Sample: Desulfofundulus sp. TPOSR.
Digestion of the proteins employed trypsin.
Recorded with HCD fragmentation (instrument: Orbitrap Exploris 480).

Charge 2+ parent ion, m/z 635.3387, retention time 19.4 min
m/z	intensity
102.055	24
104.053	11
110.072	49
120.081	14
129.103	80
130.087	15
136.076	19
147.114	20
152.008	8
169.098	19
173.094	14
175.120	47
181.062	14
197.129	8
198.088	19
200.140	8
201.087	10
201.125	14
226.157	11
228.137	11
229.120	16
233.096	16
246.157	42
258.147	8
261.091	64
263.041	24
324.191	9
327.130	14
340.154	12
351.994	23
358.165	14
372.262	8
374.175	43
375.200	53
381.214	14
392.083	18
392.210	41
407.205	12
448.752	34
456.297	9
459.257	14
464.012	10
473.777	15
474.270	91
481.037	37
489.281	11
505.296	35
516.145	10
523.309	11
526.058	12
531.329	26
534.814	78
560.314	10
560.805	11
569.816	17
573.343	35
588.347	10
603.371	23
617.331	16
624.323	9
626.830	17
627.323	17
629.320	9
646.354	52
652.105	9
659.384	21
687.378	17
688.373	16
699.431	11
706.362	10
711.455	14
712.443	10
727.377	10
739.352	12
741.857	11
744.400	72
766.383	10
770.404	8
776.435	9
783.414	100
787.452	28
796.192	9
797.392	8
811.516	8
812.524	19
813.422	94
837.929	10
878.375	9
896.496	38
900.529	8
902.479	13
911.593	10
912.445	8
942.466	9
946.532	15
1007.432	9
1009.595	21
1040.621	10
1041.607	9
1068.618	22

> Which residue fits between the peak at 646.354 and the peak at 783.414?
The residue matching the gap of 137.060 is histidine (H), residue mass 137.059.

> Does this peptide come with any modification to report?
No.

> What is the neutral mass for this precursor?
First m/z − 1.00728, then × 2: 1268.663 Da.

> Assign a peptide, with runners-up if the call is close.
{"MELLHDVKER": "99%"}

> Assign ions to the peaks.
102.055 E immonium | 104.053 M immonium | 110.072 H immonium | 175.120 y_1 | 233.096 a_2 | 261.091 b_2 | 374.175 b_3 | 392.210 y_6(2+) | 448.752 y_7(2+) | 505.296 y_8(2+) | 531.329 y_4 | 560.805 y_9-18(2+) | 569.816 y_9(2+) | 624.323 b_5 | 626.830 precursor-17(2+) | 629.320 y_5-17 | 646.354 y_5 | 739.352 b_6 | 766.383 y_6-17 | 783.414 y_6 | 896.496 y_7

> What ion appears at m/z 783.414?
Assignment for m/z 783.414: y_6, i.e. the last 6 residues (HDVKER), charge 1+.

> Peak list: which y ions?
y1, y4, y5, y6, y7, y8 and y9.

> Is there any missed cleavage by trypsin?
Yes; the enzyme missed 1, after K8.